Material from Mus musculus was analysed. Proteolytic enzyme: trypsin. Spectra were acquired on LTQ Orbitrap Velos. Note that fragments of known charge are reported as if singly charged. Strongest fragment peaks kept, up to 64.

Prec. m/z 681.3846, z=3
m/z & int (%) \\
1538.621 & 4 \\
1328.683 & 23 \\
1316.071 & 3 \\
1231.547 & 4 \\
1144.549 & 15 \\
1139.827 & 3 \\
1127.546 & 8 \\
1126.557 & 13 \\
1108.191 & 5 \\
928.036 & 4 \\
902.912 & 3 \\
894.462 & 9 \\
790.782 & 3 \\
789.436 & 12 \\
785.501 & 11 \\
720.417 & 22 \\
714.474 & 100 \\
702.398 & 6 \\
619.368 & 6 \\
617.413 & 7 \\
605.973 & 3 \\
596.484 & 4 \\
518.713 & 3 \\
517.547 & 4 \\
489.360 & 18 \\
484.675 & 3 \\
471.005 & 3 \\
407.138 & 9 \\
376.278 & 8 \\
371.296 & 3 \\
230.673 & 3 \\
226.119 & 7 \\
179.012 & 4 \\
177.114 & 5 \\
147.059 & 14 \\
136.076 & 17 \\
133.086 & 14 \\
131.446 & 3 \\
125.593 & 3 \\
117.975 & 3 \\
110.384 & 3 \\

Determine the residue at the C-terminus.
K (lysine).

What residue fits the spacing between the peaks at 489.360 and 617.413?
The difference is 128.053, which corresponds to glutamine (Q), residue mass 128.059.

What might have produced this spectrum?
- (+229.16)-FELTC(+71.04)YSLAPQIK(+229.16), 99%

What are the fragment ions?
* 136.076 = imm Y
* 226.119 = internal-PQ
* 376.278 = y1
* 489.360 = y2
* 617.413 = y3
* 619.368 = b3
* 702.398 = b4-H2O
* 714.474 = y4
* 720.417 = b4
* 785.501 = y5
* 894.462 = b5
* 1126.557 = b7-H2O
* 1144.549 = b7
* 1328.683 = b9

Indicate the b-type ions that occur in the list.
b3, b4, b5, b7 and b9.

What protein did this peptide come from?
Argininosuccinate synthase (Ass1, P16460), residues 128 to 140.

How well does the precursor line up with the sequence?
Calc. m/z 681.3847, error -0.2 ppm.